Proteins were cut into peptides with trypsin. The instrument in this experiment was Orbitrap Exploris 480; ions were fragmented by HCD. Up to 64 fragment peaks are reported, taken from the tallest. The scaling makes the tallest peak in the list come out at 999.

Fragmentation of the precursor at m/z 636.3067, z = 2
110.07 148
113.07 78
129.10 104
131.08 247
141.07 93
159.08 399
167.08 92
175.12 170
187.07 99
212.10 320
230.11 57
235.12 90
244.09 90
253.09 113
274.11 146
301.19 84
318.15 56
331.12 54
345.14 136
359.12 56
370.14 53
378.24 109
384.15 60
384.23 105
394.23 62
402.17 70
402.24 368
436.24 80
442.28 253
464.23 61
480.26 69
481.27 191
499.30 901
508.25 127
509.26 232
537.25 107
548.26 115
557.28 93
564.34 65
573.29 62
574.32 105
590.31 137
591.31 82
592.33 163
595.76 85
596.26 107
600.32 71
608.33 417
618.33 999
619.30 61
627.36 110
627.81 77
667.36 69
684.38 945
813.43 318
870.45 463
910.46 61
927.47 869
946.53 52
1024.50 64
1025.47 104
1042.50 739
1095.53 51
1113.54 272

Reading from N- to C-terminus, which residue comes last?
It is arginine (R).

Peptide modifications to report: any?
The answer is no.

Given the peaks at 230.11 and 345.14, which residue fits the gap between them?
The peaks are 115.03 apart, matching aspartate (D) with residue mass 115.03.

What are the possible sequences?
ASADGGEGQGPGLR (high, 99%)

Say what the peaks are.
684.38 y(7), 499.30 y(5), 927.47 y(10), 1042.50 y(11), 870.45 y(9), 159.08 b(2), 212.10 b(3)-18, 813.43 y(8), 1113.54 y(12), 442.28 y(4), 131.08 a(2), 175.12 y(1), 274.11 int(SAD), 345.14 b(4), 548.26 y(12)-18^2, 627.36 y(6), 1025.47 y(11)-17, 187.07 int(AD), 141.07 b(2)-18, 557.28 y(12)^2, 244.09 int(ADG), 402.17 b(5), 667.36 y(7)-17, 1024.50 y(11)-18, 464.23 y(10)^2, 910.46 y(10)-17, 384.15 b(5)-18, 230.11 b(3), 359.12 int(DGGE), 1095.53 y(12)-18

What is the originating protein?
NADH-quinone oxidoreductase subunit J (C3Y92_12780, A0A4P6HLH4, Solidesulfovibrio carbinolicus), residues 82 to 95.

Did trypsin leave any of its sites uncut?
None present.